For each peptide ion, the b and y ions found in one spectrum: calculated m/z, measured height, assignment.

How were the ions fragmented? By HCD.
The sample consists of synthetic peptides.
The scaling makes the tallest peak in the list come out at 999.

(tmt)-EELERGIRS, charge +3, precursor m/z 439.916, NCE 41
106.0499 40 y1
262.1510 70 y2
294.6824 40 y5++
359.2128 519 b1
375.2350 30 y3
415.7458 50 y7++
432.2565 300 y4
443.7452 120 b5++
472.2560 90 b6++
480.2671 30 y8++
488.2554 999 b2
528.7980 90 b7++
588.3576 20 y5
601.3395 230 b3
730.3821 110 b4
943.5046 80 b6

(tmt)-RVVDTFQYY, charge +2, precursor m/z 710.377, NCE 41
182.0812 190 y1
345.1445 80 y2
350.2212 999 b4++
386.2713 180 b1
400.7450 190 b5++
474.2792 130 b6++
485.3397 50 b2
538.3085 170 b7++
584.4081 90 b3
699.4351 849 b4
800.4828 250 b5
947.5512 230 b6
1075.6097 110 b7

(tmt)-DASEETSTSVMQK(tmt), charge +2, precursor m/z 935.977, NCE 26
345.1971 549 b1
376.2757 999 y1
416.2343 310 b2
503.2663 150 b3
504.3343 330 y2
632.3089 450 b4
635.3748 529 y3
734.4432 120 y4
761.3515 519 b5
821.4752 330 y5
862.3992 400 b6
949.4312 160 b7
1009.5549 410 y7
1050.4789 170 b8
1110.6027 519 y8
1137.5109 260 b9
1236.5793 200 b10
1239.6453 260 y9
1367.6198 340 b11
1495.6783 390 b12
1526.7570 300 y12

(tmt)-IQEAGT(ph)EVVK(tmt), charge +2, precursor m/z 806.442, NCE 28
343.2543 460 b1
376.2757 999 y1
471.3128 210 b2
475.3441 450 y2
574.4125 260 y3
600.3555 400 b3
671.3926 290 b4
703.4551 539 y4
728.4140 150 b5
941.4906 110 y6
1012.5278 120 y7
1038.4706 40 b7
1137.5391 170 b8
1236.6074 130 b9

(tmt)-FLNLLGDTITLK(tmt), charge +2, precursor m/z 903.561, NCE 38
376.2757 839 y1
377.2386 869 b1
489.3598 350 y2
490.3227 529 b2
590.4075 549 y3
604.3656 999 b3
703.4915 180 y4
717.4497 729 b4
804.5392 420 y5
830.5338 430 b5
887.5552 120 b6
919.5662 120 y6
976.5876 470 y7
1002.5822 460 b7
1089.6716 280 y8
1103.6299 190 b8
1202.7557 80 y9
1216.7139 60 b9
1316.7987 160 y10
1317.7616 130 b10
1429.8827 70 y11
1430.8456 100 b11

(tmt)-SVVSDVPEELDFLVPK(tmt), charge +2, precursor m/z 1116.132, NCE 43
317.2022 250 b1
376.2757 150 y1
416.2707 280 b2
473.3285 709 y2
515.3391 180 b3
572.3969 50 y3
602.3711 80 b4
717.3980 999 b5
816.4664 330 b6
832.5494 10 y5
1042.5618 40 b8
1171.6044 30 b9
1399.7155 40 b11

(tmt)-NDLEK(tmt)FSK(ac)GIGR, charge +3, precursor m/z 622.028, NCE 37
175.1190 519 y1
232.1404 160 y2
344.2131 260 b1
345.2245 70 y3
402.2459 250 y4
459.2401 999 b2
529.8160 320 b5++
572.3242 220 b3
582.3585 350 y8++
603.3502 290 b6++
646.8661 470 b7++
659.3835 220 y6
701.3668 280 b4
703.4219 749 y10++
731.9189 240 b8++
760.4297 659 b9++
760.9354 669 y11++
806.4519 200 y7
816.9717 110 b10++
845.4824 490 b11++
1292.7251 50 b7

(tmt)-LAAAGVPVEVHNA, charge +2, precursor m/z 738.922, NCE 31
204.0979 50 y2
341.1568 509 y3
343.2543 270 b1
414.2914 70 b2
440.2252 120 y4
485.3285 80 b3
556.3656 90 b4
569.2678 40 y5
613.3871 210 b5
637.3770 260 b11++
694.3984 280 b12++
712.4555 999 b6
765.3890 120 y7
809.5082 10 b7
908.5767 70 b8
1037.6193 220 b9
1136.6876 220 b10

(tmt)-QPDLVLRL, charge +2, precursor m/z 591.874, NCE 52
132.1019 20 y1
288.2030 190 y2
358.2288 749 b1
401.2871 40 y3
455.2816 30 b2
500.3555 470 y4
570.3085 999 b3
613.4396 170 y5
683.3926 240 b4
728.4665 10 y6
782.4610 40 b5
825.5193 40 y7

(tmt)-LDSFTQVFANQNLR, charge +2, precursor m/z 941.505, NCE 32
175.1190 280 y1
288.2030 73 y2
343.2543 341 b1
402.2459 61 y3
458.2812 999 b2
530.3045 61 y4
545.3132 244 b3
644.3475 85 y5
692.3817 256 b4
715.3846 158 y6
793.4293 171 b5
862.4530 317 y7
921.4879 414 b6
961.5214 195 y8
1020.5563 414 b7
1089.5800 158 y9
1167.6248 207 b8
1190.6277 219 y10
1238.6619 158 b9
1337.6960 122 y11
1352.7048 85 b10
1424.7281 500 y12
1480.7633 37 b11
1539.7550 256 y13
1594.8063 24 b12
1707.8904 73 b13